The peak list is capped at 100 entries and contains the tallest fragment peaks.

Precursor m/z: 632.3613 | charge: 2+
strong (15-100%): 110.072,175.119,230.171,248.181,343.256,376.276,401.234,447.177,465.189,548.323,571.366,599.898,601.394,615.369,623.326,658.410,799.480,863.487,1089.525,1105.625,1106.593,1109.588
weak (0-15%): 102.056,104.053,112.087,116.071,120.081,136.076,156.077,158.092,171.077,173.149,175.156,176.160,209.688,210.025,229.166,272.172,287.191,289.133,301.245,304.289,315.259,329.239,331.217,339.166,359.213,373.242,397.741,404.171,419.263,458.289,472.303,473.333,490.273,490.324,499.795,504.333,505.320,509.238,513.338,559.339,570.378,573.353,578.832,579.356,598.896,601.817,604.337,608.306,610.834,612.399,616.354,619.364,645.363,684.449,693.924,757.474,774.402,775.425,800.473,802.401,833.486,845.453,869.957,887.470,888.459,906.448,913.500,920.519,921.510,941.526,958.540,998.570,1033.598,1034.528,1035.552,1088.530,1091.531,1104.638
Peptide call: (tmt)-GNPFENK(tmt) (prob. 90%)
Molecular formula: C51[13C]8H92N12[15N]2O16
Mass error: +4.4 ppm
Bonds covered: 5 of 6
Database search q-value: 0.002
From protein: Paternally-expressed gene 3 protein (Peg3, A0A8I5Y6D0)
Protein positions: 630-636
Measured neutral mass: 1262.708 Da
Stretches of unproven order: P3-F4
Peaks accounted for:
  102.056 immonium E
  120.081 immonium F
  230.171 intact tag
  287.191 b1
  373.242 a2
  376.276 y1
  401.234 b2
  490.324 y2
  619.364 y3
  645.363 b4
  774.402 b5
  863.487 y5
  888.459 b6

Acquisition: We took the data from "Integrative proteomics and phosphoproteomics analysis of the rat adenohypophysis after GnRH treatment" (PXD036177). The sample comes from Rattus norvegicus. Sample conditions: material: adenohypophysis; multiplexed conditions: negative control and GnRH (gonadorelin) treated. Proteolysis was carried out with trypsin. The fragmentation method was HCD, and the measurements were made on Q Exactive HF.